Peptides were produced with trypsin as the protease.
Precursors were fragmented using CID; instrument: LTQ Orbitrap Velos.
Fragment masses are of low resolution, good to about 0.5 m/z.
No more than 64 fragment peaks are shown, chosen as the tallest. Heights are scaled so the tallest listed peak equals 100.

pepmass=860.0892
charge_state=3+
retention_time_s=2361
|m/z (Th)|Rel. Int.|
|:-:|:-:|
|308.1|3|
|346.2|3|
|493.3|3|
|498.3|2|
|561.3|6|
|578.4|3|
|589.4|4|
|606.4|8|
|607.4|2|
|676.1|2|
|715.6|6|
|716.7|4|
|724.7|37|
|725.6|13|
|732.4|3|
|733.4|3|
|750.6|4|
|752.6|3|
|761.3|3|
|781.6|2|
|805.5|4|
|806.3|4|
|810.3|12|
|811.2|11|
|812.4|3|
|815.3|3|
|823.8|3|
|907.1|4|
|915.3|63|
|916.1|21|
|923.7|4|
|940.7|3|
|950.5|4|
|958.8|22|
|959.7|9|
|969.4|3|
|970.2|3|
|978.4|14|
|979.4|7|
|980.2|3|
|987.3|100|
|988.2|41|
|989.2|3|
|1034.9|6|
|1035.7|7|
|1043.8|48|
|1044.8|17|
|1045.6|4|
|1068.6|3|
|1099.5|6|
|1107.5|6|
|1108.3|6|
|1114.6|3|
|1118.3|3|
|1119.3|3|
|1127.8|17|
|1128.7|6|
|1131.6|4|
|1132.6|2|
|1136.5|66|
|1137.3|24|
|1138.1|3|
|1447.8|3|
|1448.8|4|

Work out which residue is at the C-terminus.
K = lysine.

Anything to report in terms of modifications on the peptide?
Yes. To report: carbamidomethylation on C2.

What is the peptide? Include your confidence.
FC(cam)GQLGSPLGNPPGKKEFMSQGNK (99%)

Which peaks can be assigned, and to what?
1068.6 = y9 | 676.1 = y12++ | 1447.8 = y13 | 724.7 = y13++ | 781.6 = y14++ | 810.3 = y15++ | 915.3 = y17++ | 958.8 = y18++ | 987.3 = y19++ | 1043.8 = y20++ | 1107.5 = y21++ | 1136.5 = y22++ | 308.1 = b2 | 493.3 = b4 | 1131.6 = b11 | 1114.6 = b11-NH3 | 978.4 = y19-H2O++ or y19-NH3++ | 1132.6 = b11 iso1

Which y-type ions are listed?
y9, y12, y13, y14, y15, y17, y18, y19, y20, y21 and y22.

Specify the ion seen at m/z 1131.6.
mz=1131.6; ion=b11; description=the first 11 residues (FCGQLGSPLGN), charge 1+